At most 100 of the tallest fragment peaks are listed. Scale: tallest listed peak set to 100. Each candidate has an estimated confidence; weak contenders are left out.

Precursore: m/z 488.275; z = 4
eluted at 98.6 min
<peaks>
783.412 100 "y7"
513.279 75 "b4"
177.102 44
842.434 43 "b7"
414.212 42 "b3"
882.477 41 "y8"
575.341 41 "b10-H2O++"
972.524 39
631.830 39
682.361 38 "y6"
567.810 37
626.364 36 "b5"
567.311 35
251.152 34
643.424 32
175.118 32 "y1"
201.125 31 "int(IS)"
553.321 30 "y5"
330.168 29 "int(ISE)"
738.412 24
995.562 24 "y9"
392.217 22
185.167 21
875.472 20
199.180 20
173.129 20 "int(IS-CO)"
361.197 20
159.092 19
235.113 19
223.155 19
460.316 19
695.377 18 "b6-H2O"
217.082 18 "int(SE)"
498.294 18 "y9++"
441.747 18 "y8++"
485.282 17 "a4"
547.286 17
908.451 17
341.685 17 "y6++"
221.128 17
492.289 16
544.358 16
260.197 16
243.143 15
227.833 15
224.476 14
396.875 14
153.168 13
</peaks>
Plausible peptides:
1. RQEVISELLVTEAAHVR (prob. 99%)
Molecular formula: C84H144N26O27
Calculated mass: 1949.0694 Da
Bond coverage: 10 of 16
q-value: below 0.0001
Protein match: Rho guanine nucleotide exchange factor 1 (Arhgef1, Q61210)
Residues: 416-432
Observed mass: 1949.071 Da

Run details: The sample was prepared from Mus musculus. Digestion of the proteins employed trypsin. Mass spectrometer Orbitrap Exploris 480, fragmentation HCD.